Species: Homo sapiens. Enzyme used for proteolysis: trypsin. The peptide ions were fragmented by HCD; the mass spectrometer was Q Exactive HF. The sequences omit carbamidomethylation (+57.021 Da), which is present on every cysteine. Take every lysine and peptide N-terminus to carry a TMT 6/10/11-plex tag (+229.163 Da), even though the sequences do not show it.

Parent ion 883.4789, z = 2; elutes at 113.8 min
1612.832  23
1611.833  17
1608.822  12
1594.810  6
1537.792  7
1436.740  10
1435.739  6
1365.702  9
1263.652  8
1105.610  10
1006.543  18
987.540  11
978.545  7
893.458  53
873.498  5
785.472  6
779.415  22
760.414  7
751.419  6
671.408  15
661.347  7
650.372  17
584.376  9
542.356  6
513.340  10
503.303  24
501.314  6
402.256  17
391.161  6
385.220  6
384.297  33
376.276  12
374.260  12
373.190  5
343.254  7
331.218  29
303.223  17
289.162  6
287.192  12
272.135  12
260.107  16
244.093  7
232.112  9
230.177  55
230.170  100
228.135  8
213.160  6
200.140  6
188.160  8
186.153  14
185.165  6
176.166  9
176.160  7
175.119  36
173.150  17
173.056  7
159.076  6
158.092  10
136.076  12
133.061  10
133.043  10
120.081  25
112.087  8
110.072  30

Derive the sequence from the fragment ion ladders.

The precursor ion at m/z 883.4789 carries charge 2+, so its neutral mass is 1764.943 Da.

y ions in order from the C-terminus, measured from water plus a proton (19.018):
y1 175.119: +156.101 = R
y2 289.162: +114.043 = N
y4 501.314: +212.152 = a mass that would fit L/I + V
y5 661.347: +160.033 = C(+57.02)
y6 760.414: +99.067 = V
y7 873.498: +113.084 = L/I
y8 987.540: +114.042 = N
y10 1263.652: +276.112 = a mass that would fit E + F
y12 1435.739: +172.087 = a mass that would fit A + T
Gap from the last y ion to MH+: 330.21 = T with the terminal +229.16

The b series goes from the N-terminus, and its starting value is a proton (1.007):
b1 331.218: +330.211 = T with the terminal +229.16
b2 402.256: +71.038 = A
b3 503.303: +101.047 = T
b4 650.372: +147.069 = F
b5 779.415: +129.043 = E
b6 893.458: +114.043 = N
b7 1006.543: +113.085 = L/I
b8 1105.610: +99.067 = V

Putting the steps together: TATFENLVC<gap 212.152>NR. This is not a full sequence. L is written for L/I.

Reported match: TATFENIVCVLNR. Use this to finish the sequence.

Gap 212.152 -> VL (212.152)
The peptide's calculated mass is 1764.940 Da.

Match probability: 99%
Explained peaks: 230.170: cleaved tag, 893.458: b_6, 175.119: y_1, 331.218: b_1, 120.081: F immonium, 503.303: b_3, 779.415: b_5, 1006.543: b_7, 303.223: a_1, 650.372: b_4, 402.256: b_2, 272.135: y_2-17, 374.260: a_2, 987.540: y_8, 1436.740: y_12 isotope, 133.043: C(cam) immonium, 158.092: y_1-17, 1105.610: b_8, 112.087: R-17 immonium, 1263.652: y_10, 661.347: y_5, 978.545: a_7, 760.414: y_6, 751.419: a_5, 501.314: y_4, 1435.739: y_12, 289.162: y_2, 391.161: int. FEN, 385.220: y_3-17, 373.190: int. IVC, 873.498: y_7